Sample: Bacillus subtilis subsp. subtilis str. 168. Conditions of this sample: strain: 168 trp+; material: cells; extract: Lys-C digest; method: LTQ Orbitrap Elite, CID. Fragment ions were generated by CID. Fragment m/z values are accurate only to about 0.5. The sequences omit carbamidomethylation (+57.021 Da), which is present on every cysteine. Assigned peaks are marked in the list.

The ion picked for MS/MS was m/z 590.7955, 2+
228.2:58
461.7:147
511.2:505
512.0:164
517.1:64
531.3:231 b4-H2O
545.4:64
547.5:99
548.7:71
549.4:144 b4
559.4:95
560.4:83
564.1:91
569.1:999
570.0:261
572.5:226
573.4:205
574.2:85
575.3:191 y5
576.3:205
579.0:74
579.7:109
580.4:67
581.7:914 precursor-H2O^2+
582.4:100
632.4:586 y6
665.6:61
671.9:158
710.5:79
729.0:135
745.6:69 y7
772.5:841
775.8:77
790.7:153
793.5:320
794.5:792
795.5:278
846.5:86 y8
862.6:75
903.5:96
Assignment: (carb)-YQTLGGEIEK (very low, 35%)
Neutral mass: 1179.576 Da